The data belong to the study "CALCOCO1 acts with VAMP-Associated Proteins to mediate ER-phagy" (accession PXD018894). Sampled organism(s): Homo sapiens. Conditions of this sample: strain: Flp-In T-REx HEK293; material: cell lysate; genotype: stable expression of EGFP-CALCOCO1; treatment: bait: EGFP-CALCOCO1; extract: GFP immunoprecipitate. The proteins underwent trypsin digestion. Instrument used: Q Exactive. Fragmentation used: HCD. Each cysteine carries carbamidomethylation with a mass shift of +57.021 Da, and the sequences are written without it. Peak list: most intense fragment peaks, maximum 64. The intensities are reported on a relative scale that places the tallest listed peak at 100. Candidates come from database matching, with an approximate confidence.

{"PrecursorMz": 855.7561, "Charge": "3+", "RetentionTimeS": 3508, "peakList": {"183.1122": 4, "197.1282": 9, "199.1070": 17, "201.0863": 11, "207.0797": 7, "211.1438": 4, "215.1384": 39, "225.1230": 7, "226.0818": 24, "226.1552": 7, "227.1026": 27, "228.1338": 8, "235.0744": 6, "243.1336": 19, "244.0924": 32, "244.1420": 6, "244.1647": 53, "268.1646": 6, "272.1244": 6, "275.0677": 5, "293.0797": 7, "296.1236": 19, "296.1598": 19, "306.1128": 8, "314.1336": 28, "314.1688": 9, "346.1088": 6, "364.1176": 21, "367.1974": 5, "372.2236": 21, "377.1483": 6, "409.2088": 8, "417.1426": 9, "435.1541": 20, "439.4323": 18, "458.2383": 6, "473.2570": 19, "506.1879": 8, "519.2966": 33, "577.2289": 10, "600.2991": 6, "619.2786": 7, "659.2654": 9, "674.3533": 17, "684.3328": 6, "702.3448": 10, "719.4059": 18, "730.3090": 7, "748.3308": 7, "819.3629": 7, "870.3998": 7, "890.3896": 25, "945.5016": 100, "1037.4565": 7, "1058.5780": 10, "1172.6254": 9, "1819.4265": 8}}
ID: ELAAEM(diox)AAAFLNENLPESIFGAPK 0.90
Modified residues: dioxidation on M6
Molecular formula: C114H177N27O38S
Calculated monoisotopic mass: 2564.2469 Da
Error: -0.1 ppm
Intensity explained: 81%
Bond coverage: 11 of 23
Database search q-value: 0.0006
Organism: Homo sapiens
Order taken from the database: E1-L2, A4-A9, L11-E13, P16-E17, S18-I19, G21-A22, P23-K24
Interpreted peaks: 945.5016 y9, 244.1647 y2, 215.1384 a2, 519.2966 y5, 244.0924 int(NE), 314.1336 int(PES), 227.1026 int(PE), 890.3896 b9, 226.0818 int(NE-H2O), 364.1176 int(AEM(diox)), 372.2236 y4, 435.1541 int(AAEM(diox)), 243.1336 b2, 473.2570 y9^2, 296.1236 int(PES-H2O), 296.1598 b3-H2O, 719.4059 y7, 199.1070 int(PE-CO), 201.0863 int(AE), 1058.5780 y10, 659.2654 b6-H2O, 1172.6254 y11, 314.1688 b3, 228.1338 int(LN), 306.1128 int(M(diox)AA), 207.0797 int(M(diox)A-CO), 730.3090 b7-H2O, 1037.4565 b10, 293.0797 int(EM(diox)), 225.1230 b2-H2O, 226.1552 y2-H2O, 346.1088 int(AEM(diox)-H2O), 272.1244 int(AAE), 377.1483 int(M(diox)AAA), 235.0744 int(M(diox)A), 367.1974 b4-H2O, 275.0677 int(EM(diox)-H2O), 211.1438 int(LP)